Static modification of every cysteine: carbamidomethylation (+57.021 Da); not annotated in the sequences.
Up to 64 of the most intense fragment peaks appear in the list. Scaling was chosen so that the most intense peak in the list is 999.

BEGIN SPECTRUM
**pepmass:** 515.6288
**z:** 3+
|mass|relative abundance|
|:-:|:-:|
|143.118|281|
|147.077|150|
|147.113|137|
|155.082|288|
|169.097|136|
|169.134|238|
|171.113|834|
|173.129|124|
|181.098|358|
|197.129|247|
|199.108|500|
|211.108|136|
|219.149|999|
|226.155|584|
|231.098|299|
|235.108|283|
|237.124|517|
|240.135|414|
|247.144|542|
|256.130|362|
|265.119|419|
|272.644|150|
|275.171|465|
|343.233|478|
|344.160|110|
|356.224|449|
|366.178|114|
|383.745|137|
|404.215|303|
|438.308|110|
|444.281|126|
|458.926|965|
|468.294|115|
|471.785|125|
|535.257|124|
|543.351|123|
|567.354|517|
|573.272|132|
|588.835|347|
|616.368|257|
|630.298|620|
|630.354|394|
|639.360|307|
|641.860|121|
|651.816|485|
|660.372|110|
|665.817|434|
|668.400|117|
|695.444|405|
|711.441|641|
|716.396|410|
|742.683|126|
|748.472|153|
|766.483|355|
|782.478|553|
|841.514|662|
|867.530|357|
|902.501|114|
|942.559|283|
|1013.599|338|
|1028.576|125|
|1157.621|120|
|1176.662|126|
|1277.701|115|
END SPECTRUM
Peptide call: LGPTYATPKVLEKAG
Probability: 0.99
Other contenders: none found
Modified residues: none | Chemical formula: C71H117N17O21 | Monoisotopic mass: 1543.8610 Da | Precursor mass error: +2.3 ppm | Share of listed intensity explained: 39% | Bonds covered: 12 of 14 | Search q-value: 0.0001 | Measured neutral mass: 1543.865 Da | Order not shown by the fragments: P8-K9, A14-G15
Explained peaks:
| m/z | ion |
|---|---|
| 147.077 | y2 |
| 275.171 | y3 |
| 404.215 | y4 |
| 616.368 | y6 |
| 841.514 | y8 |
| 942.559 | y9 |
| 471.785 | y9^2 |
| 1013.599 | y10 |
| 1176.662 | y11 |
| 588.835 | y11^2 |
| 1277.701 | y12 |
| 639.360 | y12^2 |
| 458.926 | y13^3 |
| 716.396 | y14^2 |
| 171.113 | b2 |
| 1028.576 | b10 |
| 630.354 | y12-H2O^2 |
| 143.118 | a2 |
| 256.130 | internal-GPT |
| 438.308 | internal-PKVL |
| 567.354 | internal-PKVLE |
| 695.444 | internal-PKVLEK |

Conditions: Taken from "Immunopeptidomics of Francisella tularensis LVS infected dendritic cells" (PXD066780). MHC-II (I-Ab) complexes were immunoprecipitated with Y-3P antibody, acid-eluted and cleaned by SCX and C18 solid-phase extraction. Bacterial pellets were lysed in SDC and digested with Lys-C/trypsin. Nano-LC C18 reversed phase with positive-mode HCD DDA on a Q Exactive. The peptides were not produced by a protease digestion step. What were the spectra measured on? Q Exactive.